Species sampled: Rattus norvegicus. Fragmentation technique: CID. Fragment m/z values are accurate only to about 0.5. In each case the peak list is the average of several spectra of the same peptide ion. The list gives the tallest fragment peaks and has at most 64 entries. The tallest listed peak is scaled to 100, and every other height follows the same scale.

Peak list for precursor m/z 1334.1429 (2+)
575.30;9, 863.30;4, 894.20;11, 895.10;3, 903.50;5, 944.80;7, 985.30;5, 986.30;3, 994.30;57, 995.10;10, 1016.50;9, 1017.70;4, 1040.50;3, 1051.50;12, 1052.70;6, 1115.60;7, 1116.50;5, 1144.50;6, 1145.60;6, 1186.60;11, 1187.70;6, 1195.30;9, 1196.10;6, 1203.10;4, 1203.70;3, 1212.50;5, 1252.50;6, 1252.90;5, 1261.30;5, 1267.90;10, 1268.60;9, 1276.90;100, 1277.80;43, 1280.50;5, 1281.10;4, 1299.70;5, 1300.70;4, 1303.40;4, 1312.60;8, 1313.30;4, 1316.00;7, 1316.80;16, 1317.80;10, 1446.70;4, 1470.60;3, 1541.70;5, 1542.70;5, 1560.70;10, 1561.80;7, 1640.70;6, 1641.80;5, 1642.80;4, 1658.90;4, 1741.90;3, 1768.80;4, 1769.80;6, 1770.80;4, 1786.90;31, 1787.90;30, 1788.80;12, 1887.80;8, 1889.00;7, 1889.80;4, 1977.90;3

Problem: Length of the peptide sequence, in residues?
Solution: Residues: 24.

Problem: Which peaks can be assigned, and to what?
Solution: y5+ = 575.30 | y8+ +RGD = 903.50 | y9+ +L = 1016.50 | y10+ +V = 1115.60 | y11+ +A = 1186.60 | y12+ +L = 1299.70 | y13+ +F = 1446.70 | y14+ +N = 1560.70 | y16+ +PE = 1786.90 | y16++ = 894.20 | y17+ +T = 1887.80 | y18++ +V = 994.30 | y19++ +D = 1051.50 | y21++ +GE = 1144.50 | y22++ +T = 1195.30 | y23++ +Y = 1276.90 | b18+ = 1977.90 | y14-H2O+ = 1542.70 | y16-H2O+ = 1768.80 | y16-NH3+ = 1769.80 | b8-H2O+ = 863.30 | y10+ M+1 = 1116.50 | y11+ M+1 = 1187.70 | y12+ M+1 = 1300.70 | y14+ M+1 = 1561.80 | y16-NH3+ M+1 = 1770.80 | y16+ M+1 = 1787.90 | y17+ M+1 = 1889.00

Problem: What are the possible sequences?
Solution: DYTGEDVTPENFLAVLRGDEEAVK
Assignment confidence: 99%